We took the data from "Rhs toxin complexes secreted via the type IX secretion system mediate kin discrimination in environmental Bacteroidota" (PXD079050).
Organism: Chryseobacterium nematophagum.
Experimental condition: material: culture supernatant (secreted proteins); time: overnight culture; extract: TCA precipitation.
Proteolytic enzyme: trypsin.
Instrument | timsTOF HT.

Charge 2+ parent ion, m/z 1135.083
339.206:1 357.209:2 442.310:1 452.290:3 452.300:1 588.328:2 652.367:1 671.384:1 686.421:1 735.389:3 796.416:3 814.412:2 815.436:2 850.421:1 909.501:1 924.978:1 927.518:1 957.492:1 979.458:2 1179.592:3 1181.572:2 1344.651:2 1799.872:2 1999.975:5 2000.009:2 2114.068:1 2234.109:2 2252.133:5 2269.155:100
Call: GVLSIAESGIYSIEDFHYLR
Certainty: 90%
PTMs: none; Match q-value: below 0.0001; Protein match: Indole-3-glycerol phosphate synthase (trpC, A0A3M7LAN8); Position in protein: 208-227
Matched peaks:
588.328	y(4)
735.389	y(5) +F
850.421	y(6) +D
979.458	y(7) +E
1179.592	y(9) +SI
1799.872	y(15)
1999.975	y(17) +SI
357.209	b(4)
927.518	b(10)
339.206	b(4)-H2O
452.290	b(5)-H2O
652.367	b(7)-H2O
796.416	b(9)-H2O
909.501	b(10)-H2O
2269.155	parent